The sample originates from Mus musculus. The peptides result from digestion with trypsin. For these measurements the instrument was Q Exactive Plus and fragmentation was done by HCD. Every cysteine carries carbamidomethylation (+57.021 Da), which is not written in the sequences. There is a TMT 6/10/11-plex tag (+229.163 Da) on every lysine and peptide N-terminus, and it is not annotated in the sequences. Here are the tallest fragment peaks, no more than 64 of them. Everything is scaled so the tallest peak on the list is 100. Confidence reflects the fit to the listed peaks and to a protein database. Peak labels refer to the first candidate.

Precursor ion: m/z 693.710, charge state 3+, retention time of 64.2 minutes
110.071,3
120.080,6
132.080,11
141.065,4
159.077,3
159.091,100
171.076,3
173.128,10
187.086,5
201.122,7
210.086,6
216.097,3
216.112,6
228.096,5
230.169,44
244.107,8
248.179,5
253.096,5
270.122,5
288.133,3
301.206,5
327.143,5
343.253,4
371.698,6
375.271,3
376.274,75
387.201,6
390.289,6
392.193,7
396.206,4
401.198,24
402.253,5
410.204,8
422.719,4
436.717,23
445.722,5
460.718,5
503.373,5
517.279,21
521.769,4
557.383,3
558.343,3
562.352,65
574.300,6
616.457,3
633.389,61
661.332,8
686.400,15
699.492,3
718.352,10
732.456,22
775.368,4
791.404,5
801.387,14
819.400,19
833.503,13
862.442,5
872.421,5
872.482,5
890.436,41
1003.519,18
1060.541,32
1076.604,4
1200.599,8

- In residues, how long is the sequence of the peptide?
  Peptide length = 16 residues.

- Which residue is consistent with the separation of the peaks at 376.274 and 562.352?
  With a residue mass of 186.079, tryptophan (W) matches the gap of 186.078.

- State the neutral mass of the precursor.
  2078.108 Da, calculated as (m/z − 1.00728) × 3.

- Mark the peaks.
  m/z 376.274: y1+ +K
m/z 562.352: y2+ +W
m/z 633.389: y3+ +A
m/z 732.456: y4+ +V
m/z 833.503: y5+ +T
m/z 1076.604: y7+ +GW
m/z 301.206: b1+ +A
m/z 402.253: b2+ +T
m/z 517.279: b3+ +D
m/z 574.300: b4+ +G
m/z 661.332: b5+ +S
m/z 718.352: b6+ +G
m/z 819.400: b7+ +T
m/z 890.436: b8+ +A
m/z 1003.519: b9+ +L
m/z 1060.541: b10+ +G
m/z 801.387: b7-H2O+
m/z 872.421: b8-H2O+
m/z 791.404: a7+
m/z 862.442: a8+
m/z 141.065: GT-H2O internal
m/z 159.077: GT internal
m/z 173.128: TV-CO internal
m/z 201.122: TV internal
m/z 216.112: GW-CO internal
m/z 244.107: GW internal
m/z 270.122: WT-H2O internal
m/z 288.133: WT internal
m/z 387.201: WTV internal
m/z 159.091: imm W
m/z 230.169: intact tag

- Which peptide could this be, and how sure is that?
  ATDGSGTALGWTVAWK
ID confidence: confident

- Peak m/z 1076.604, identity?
  For m/z 1076.604, the assignment is y7+: the last 7 residues (GWTVAWK), charge 1+.

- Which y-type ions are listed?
  y1, y2, y3, y4, y5 and y7.

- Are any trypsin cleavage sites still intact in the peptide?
  There are none.

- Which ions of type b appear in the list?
  b1, b2, b3, b4, b5, b6, b7, b8, b9 and b10.